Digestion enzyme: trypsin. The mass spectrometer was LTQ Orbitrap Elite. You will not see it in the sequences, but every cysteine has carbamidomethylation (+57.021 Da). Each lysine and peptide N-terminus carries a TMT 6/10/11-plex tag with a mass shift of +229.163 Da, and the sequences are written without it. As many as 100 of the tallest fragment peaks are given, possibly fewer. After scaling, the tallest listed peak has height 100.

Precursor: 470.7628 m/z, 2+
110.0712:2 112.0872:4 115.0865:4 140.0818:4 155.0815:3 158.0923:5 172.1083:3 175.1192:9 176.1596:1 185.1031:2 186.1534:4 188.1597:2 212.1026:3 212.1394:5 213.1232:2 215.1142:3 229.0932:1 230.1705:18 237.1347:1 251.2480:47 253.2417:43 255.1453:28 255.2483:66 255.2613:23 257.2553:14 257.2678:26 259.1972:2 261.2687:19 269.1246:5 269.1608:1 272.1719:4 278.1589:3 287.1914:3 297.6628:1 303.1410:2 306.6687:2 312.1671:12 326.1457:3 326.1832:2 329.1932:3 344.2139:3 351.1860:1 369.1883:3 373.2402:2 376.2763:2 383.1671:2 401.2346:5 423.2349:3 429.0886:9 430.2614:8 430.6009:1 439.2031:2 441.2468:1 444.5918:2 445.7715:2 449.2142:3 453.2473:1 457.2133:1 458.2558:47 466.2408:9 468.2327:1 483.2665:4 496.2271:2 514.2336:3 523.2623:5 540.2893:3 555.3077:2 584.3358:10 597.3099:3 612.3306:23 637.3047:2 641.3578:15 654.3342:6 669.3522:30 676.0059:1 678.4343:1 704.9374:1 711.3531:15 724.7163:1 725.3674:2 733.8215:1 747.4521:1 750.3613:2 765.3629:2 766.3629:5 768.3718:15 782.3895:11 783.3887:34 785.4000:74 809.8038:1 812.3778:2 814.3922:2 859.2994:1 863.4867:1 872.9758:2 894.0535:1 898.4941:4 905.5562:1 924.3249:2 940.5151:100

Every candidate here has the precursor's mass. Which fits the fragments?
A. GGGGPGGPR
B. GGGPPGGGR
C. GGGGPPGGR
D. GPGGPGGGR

Chosen: A (GGGGPGGPR).

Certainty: 0.99
Annotated peaks:
- y1, 175.1192
- y2, 272.1719
- y3, 329.1932
- y5, 483.2665
- y6, 540.2893
- y7, 597.3099
- y8, 654.3342
- b1, 287.1914
- b2, 344.2139
- b3, 401.2346
- b4, 458.2558
- b5, 555.3077
- b6, 612.3306
- b7, 669.3522
- y1-NH3, 158.0923
- y2-NH3, 255.1453
- y3-NH3, 312.1671
- y4-NH3, 369.1883
- y5-NH3, 466.2408
- y6-NH3, 523.2623
- y8-NH3, 637.3047
- a1, 259.1972
- a3, 373.2402
- a4, 430.2614
- a6, 584.3358
- a7, 641.3578
- precursor, 940.5151
- GGP internal, 212.1026
- GGGP internal, 269.1246
- immonium R-NH3, 112.0872
- tag ion, 230.1705